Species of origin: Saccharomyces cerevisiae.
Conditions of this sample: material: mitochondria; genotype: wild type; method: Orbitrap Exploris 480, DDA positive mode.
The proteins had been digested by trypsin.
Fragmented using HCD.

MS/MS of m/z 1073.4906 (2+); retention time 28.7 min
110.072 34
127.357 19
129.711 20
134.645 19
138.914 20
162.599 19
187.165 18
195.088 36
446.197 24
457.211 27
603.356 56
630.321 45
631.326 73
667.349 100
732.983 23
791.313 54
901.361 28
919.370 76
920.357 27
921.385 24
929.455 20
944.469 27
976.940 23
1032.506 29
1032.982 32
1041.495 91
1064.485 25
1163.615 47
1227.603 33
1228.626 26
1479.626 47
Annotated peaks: y3+ (457.211), y5+ (667.349), y10+ (1227.603), b2+ (195.088), b4+ (446.197), b7+ (791.313), b8+ (919.370), b13+ (1479.626), y10-CH4SO+ (1163.615), b8-H2O+ (901.361), p-CH4SO++ (1041.495), p-H2O++ (1064.485), H immonium (110.072)
Candidate: HGHNETDQPSFTQPLM[+15.9949]YK 90%
Mods: oxidation on M16 | Chemical formula: C93H136N26O31S | Theoretical neutral mass: 2144.9586 Da | Error: +3.8 ppm | Explained intensity: 55% | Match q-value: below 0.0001 | Organism: Saccharomyces cerevisiae | Observed mass: 2144.967 Da | Residues the ladder does not order: H1-G2, H3-N4, E5-D7, P9-Q13, P14-L15, M16-K18